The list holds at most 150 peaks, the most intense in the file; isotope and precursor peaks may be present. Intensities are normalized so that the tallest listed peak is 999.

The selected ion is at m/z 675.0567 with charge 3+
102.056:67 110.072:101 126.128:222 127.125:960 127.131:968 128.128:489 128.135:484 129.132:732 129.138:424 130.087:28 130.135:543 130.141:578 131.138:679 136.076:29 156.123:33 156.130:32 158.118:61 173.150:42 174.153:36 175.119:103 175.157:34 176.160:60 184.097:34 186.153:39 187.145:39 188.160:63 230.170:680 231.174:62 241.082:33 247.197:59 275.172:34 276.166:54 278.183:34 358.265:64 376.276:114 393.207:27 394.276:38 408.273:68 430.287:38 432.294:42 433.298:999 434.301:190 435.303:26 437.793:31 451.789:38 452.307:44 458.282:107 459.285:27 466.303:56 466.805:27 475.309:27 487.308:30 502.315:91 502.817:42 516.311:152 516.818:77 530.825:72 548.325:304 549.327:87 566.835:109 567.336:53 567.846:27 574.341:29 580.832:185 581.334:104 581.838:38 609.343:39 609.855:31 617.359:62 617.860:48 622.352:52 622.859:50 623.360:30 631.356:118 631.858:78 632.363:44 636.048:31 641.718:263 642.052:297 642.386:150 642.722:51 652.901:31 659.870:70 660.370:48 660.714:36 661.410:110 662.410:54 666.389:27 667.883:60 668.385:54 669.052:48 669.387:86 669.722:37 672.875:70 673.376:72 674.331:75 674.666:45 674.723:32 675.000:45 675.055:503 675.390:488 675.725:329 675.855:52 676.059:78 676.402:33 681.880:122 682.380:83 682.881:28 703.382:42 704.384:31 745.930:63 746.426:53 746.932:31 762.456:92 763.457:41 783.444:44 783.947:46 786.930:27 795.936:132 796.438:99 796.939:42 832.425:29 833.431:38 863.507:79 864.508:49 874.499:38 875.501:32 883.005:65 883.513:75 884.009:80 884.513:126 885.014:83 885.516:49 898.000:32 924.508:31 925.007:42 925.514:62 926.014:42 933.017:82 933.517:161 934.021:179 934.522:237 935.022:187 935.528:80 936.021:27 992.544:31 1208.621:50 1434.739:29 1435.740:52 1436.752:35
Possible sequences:
- [TMT6plex]-K[Succinyl]K[TMT6plex]SEETTIDGK[TMT6plex] [fairly confident, 90%]
Modified residues: a TMT 6/10/11-plex tag on the N-terminus, succinylation on K1, a TMT 6/10/11-plex tag on K2 and a TMT 6/10/11-plex tag on K11
Mass error: +1.4 ppm
Cleavages seen: 10 of 10
From protein: Triadin (Trdn, E9Q9K5)
Protein positions: 333-343
Taxon: Mus musculus
Precursor neutral mass: 2022.148 Da
Stretches of unproven order: none
Peak annotations: y2 (433.30); reporter (127.13); reporter (127.13); reporter (129.13); cleaved tag (230.17); reporter (131.14); reporter (130.14); reporter (130.14); parent^3 (675.06); reporter (128.13); parent^3 isotope (675.39); reporter (128.14); reporter (129.14); parent^3 2nd isotope (675.73); y3 (548.33); reporter (126.13); y2 isotope (434.30); b5^2 (580.83); b4^2 (516.31); b9^2 (795.94); b7^2 (681.88); b6^2 (631.36); y1 (376.28); y4 (661.41); b1 (458.28); b5^2 isotope (581.33); b9^2 isotope (796.44); y5 (762.46); y3 isotope (549.33); parent-NH3^3 (669.39); b7^2 isotope (682.38); y6 (863.51); b6^2 isotope (631.86); parent^3 3rd isotope (676.06); b7-H2O^2 isotope (673.38); b7-H2O^2 (672.88); b2^2 (408.27); immonium E (102.06); y1-H2O (358.27); cleaved tag isotope (231.17); y4 isotope (662.41); b6-H2O^2 (622.35); b6-H2O^2 isotope (622.86); y9 (1208.62); y6 isotope (864.51); parent-H2O^3 (669.05); y10^2 isotope (783.95); y10^2 (783.44); b6^2 2nd isotope (632.36); int(K[TMT6plex]SEE) (703.38); b9^2 2nd isotope (796.94); y5 isotope (763.46); b3^2 (451.79); b5^2 2nd isotope (581.84); a1 (430.29); parent-NH3^3 isotope (669.72); y7 (992.54); int(K[TMT6plex]SEE) isotope (704.38); b6-H2O^2 2nd isotope (623.36); int(K[TMT6plex]SE) (574.34); b7^2 2nd isotope (682.88); b1 isotope (459.29); b9-H2O^2 (786.93); y2 2nd isotope (435.30)

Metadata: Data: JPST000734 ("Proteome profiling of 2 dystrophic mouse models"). The origin of the sample is Mus musculus. Protease for the digest: trypsin. Tandem mass spectra were obtained on Q Exactive by means of HCD fragmentation.